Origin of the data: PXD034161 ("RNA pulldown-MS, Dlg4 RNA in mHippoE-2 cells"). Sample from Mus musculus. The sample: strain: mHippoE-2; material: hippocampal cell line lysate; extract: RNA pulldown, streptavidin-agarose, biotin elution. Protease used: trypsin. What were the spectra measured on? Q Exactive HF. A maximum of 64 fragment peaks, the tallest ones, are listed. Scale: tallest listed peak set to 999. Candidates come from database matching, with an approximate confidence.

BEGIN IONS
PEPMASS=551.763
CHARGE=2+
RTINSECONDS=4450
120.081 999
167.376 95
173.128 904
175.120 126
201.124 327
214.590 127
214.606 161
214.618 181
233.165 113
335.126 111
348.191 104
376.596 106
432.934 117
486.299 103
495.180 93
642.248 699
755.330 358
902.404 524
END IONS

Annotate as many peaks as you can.
175.120 [y1 +R], 495.180 [y3 +C(cam)C(cam)], 642.248 [y4 +F], 755.330 [y5 +L], 902.404 [y6 +F], 201.124 [b2 +SL], 348.191 [b3 +F], 173.128 [a2], 120.081 [immonium F]

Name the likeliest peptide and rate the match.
{"SLFLFC(cam)C(cam)R": 0.99}

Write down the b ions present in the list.
b2 and b3.

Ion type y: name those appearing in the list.
y1, y3, y4, y5 and y6.

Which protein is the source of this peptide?
Programmed cell death protein 2 (Pdcd2, P46718), residues 78 to 85 (other genes whose proteins hold it: 1).

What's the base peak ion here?
For m/z 120.081, the assignment is immonium F: the immonium ion of phenylalanine.